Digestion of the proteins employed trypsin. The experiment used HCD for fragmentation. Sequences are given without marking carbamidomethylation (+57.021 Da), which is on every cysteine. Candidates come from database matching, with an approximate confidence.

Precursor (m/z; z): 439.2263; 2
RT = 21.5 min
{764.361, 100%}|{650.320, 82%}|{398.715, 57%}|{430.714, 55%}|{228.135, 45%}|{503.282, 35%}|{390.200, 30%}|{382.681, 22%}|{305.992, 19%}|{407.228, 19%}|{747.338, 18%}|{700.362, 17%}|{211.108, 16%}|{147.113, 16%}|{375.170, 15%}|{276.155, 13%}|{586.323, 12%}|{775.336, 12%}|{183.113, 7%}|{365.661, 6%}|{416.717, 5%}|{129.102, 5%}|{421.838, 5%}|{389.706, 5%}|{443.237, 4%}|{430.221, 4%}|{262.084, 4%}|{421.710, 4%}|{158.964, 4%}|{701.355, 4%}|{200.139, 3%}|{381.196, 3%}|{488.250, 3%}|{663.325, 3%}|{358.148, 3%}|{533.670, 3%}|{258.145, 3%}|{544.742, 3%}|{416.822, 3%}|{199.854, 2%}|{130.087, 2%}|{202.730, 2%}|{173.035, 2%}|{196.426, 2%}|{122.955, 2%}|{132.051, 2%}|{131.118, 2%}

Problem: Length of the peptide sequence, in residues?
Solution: It contains 7 residues.

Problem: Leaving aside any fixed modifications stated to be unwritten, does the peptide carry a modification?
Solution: Yes (oxidation on M3).

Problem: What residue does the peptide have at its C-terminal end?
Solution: Lysine, written K.

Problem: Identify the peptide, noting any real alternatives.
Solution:
* LNM[Oxidation]LNEK (confidence 99%)

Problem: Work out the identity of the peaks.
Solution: y1 (147.113); y2 (276.155); y3 (390.200); y4 (503.282); y5 (650.320); y6 (764.361); y6(2+) (382.681); b2 (228.135); b3 (375.170); b4 (488.250); y1-H2O (129.102); y1-NH3 (130.087); y2-H2O (258.145); y5-CH4SO (586.323); y6-CH4SO (700.362); y6-NH3 (747.338); b2-NH3 (211.108); b3-NH3 (358.148); a2 (200.139); precursor-CH4SO(2+) (407.228); precursor-H2O(2+) (430.221); precursor-NH3(2+) (430.714); internal-NM[Oxidation] (262.084)

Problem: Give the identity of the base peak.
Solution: The signal at m/z 764.361 corresponds to y6, namely the last 6 residues (NMLNEK), charge 1+.

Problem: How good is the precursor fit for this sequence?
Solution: The calculated value is m/z 439.2260, and the resulting error is +0.6 ppm.

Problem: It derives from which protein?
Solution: Myosin light chain kinase 3 (MYLK3, Q32MK0), residues 29 to 35.